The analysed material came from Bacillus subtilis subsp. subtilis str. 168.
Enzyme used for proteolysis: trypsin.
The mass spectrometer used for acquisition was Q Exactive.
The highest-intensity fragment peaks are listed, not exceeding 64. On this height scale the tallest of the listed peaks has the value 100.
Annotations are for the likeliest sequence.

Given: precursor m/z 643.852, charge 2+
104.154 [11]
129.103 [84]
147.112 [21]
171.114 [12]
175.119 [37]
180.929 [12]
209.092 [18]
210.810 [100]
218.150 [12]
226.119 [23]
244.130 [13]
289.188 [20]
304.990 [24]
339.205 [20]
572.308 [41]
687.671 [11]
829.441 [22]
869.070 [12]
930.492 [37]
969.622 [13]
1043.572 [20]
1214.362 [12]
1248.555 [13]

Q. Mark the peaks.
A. 147.112 -> y1; 218.150 -> y2; 289.188 -> y3; 572.308 -> y6; 829.441 -> y8; 930.492 -> y9; 1043.572 -> y10; 244.130 -> b2; 129.103 -> y1-H2O; 226.119 -> b2-H2O; 339.205 -> b3-H2O

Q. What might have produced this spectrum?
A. DKLTKEPADAAK, 0.99

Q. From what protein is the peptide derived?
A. Uncharacterized aminotransferase YhxA (yhxA, P33189), residues 383 to 394.

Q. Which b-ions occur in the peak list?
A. b2.

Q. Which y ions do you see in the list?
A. y1, y2, y3, y6, y8, y9 and y10.